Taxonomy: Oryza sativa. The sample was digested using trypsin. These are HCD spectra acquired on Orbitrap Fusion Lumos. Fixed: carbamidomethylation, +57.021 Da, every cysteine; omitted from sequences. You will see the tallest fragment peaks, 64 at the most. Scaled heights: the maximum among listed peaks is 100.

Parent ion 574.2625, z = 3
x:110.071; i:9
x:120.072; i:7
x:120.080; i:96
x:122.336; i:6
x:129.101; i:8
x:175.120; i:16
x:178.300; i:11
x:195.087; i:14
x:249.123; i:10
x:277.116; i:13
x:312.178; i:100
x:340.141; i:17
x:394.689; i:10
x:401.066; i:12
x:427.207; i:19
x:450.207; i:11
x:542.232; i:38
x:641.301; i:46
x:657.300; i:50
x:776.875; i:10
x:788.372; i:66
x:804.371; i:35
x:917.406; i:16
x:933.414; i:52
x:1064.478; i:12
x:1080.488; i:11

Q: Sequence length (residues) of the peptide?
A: 14 amino acid residues.

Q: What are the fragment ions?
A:
- 175.120: y1
- 312.178: y2
- 427.207: y3
- 542.232: y4
- 641.301: y5
- 788.372: y6
- 394.689: y6++
- 917.406: y7
- 1064.478: y8
- 195.087: b2
- 657.300: b6
- 804.371: b7
- 933.414: b8
- 1080.488: b9
- 450.207: y7-H2O++
- 340.141: b3-H2O
- 249.123: int(EF-CO)
- 277.116: int(EF)
- 110.071: Imm-H
- 120.080: Imm-F

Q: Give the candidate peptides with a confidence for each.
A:
1. HGYIGEFEFVDDHR [almost certain, 99%]

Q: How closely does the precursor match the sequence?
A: From the calculated m/z, 574.2620, an error of +0.9 ppm follows.